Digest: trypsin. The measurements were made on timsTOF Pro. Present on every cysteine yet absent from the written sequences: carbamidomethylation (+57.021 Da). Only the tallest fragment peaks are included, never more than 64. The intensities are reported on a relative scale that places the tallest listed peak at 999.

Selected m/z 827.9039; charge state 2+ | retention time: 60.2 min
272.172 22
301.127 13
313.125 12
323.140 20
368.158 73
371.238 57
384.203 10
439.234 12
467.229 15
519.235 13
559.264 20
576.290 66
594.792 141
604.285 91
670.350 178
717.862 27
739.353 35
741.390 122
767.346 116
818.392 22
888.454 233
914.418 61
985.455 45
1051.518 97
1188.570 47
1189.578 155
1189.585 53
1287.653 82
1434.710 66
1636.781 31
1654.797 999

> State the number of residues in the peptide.
Peptide length = 14 residues.

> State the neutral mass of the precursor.
Applying (m/z − 1.00728) × 2 yields 1653.793 Da.

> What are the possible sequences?
GYFVHYFAPSDVPR
Match probability: 99%

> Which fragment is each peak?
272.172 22 y2
301.127 13 internal HY
313.125 12 unknown
323.140 20 unknown
368.158 73 b3
371.238 57 y3
384.203 10 internal FVH
439.234 12 a4
467.229 15 b4
519.235 13 internal HYFA
559.264 20 unknown
576.290 66 a5
594.792 141 y10++
604.285 91 b5
670.350 178 y6
717.862 27 y12++
739.353 35 a6
741.390 122 y7
767.346 116 b6
818.392 22 unknown
888.454 233 y8
914.418 61 b7
985.455 45 b8
1051.518 97 y9
1188.570 47 y10
1189.578 155 unknown
1189.585 53 unknown
1287.653 82 y11
1434.710 66 y12
1636.781 31 unknown
1654.797 999 p

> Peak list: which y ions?
y2, y3, y6, y7, y8, y9, y10, y11 and y12.

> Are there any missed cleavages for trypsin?
None present.